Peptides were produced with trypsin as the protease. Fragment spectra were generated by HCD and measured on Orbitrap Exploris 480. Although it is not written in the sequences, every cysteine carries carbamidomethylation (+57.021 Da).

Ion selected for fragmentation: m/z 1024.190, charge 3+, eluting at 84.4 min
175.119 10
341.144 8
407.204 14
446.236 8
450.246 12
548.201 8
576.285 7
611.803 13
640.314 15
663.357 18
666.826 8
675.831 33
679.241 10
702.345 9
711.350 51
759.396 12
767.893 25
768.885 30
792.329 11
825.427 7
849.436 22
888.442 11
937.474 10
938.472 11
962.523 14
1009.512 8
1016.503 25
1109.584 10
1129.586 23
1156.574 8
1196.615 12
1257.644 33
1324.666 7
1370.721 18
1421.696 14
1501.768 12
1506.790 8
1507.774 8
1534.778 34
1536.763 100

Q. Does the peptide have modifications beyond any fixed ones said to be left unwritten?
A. None.

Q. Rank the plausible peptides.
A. SYRPGPGGGPGPAAGAALPDQSFLWNVFQR
Certainty: 0.90

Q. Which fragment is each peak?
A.
175.12  y1
341.14  PDQ internal
407.20  b3
450.25  y3
576.29  b13^2+
611.80  b14^2+
640.31  b15^2+
663.36  y5
666.83  b16-H2O^2+
675.83  b16^2+
702.35  b17-H2O^2+
711.35  b17^2+
767.89  b18^2+
768.89  y12^2+
825.43  y13^2+
849.44  y6
962.52  y7
1109.58  y8
1196.62  y9
1421.70  b17
1506.79  a18
1534.78  b18
1536.76  y12